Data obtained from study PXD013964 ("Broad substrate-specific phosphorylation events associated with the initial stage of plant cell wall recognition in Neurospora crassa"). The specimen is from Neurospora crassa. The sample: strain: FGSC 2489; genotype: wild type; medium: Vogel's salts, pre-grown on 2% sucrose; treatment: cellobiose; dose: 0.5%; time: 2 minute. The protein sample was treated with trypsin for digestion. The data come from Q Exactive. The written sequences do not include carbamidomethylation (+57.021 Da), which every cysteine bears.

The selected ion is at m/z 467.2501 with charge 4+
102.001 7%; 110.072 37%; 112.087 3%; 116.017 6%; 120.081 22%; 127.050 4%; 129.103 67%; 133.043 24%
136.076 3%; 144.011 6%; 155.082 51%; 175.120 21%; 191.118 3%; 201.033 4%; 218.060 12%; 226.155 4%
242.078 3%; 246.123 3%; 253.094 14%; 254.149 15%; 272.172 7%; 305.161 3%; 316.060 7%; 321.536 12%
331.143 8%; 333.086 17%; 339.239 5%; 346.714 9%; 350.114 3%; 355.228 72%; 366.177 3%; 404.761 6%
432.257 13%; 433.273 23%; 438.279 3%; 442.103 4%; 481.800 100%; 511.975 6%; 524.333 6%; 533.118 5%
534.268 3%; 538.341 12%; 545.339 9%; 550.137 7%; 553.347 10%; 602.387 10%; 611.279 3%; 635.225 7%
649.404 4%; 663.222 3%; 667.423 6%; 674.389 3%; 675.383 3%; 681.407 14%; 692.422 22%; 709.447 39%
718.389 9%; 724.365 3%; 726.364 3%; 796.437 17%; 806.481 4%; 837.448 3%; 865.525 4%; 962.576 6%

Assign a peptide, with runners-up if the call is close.
#1 CGDCGIKLPGVPALRPR - near certain

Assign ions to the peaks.
m/z 112.087: immonium R-NH3
m/z 133.043: a1
m/z 155.082: internal-PG
m/z 175.120: y1
m/z 218.060: b2
m/z 254.149: internal-PGV
m/z 272.172: y2
m/z 321.536: y9+++
m/z 331.143: internal-CGI
m/z 333.086: b3
m/z 339.239: internal-KLP
m/z 346.714: y6-NH3++
m/z 355.228: y6++
m/z 404.761: y7++
m/z 433.273: y8++
m/z 481.800: y9++
m/z 511.975: y14+++
m/z 524.333: y4-NH3
m/z 538.341: y10++
m/z 550.137: b5
m/z 602.387: y11++
m/z 635.225: a6
m/z 663.222: b6
m/z 692.422: y6-NH3
m/z 709.447: y6

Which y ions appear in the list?
y1, y2, y6, y7, y8, y9, y10, y11 and y14.